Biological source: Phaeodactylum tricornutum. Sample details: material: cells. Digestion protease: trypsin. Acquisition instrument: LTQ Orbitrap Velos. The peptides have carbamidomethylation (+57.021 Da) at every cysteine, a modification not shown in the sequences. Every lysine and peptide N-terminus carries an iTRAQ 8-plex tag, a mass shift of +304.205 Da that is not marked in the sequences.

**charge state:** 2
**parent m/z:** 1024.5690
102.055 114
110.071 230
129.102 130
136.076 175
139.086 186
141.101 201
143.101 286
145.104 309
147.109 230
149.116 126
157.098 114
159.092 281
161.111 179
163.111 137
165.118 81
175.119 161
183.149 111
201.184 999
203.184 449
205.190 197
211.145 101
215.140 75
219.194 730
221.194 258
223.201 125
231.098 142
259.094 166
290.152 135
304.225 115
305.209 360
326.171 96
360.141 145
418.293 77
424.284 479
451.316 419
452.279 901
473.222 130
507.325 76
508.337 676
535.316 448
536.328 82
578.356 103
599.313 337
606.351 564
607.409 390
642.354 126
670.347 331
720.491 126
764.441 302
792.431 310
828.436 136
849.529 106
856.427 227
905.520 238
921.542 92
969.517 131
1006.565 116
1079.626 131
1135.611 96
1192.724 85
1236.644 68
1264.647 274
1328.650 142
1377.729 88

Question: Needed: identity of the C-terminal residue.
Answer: Residue: lysine (K).

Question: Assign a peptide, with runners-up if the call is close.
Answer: {"FM[+15.9949]AWLTEEIVGK": 0.99}

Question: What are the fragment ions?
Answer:
102.055 imm(E)
159.092 imm(W)
305.209 intact tag
360.141 internal-TEE
424.284 a1
451.316 y1
452.279 b1
473.222 internal-LTEE
508.337 y2
535.316 b2-CH4SO
599.313 b2
606.351 b3-CH4SO
607.409 y3
642.354 a3
670.347 b3
720.491 y4
792.431 b4-CH4SO
828.436 a4
849.529 y5
856.427 b4
905.520 b5-CH4SO
969.517 b5
1006.565 b6-CH4SO
1079.626 y7
1135.611 b7-CH4SO
1192.724 y8
1264.647 b8-CH4SO
1328.650 b8
1377.729 b9-CH4SO

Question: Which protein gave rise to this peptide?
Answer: Xaa-Pro aminopeptidase (PHATRDRAFT_11174, B7FVG8), residues 339 to 350.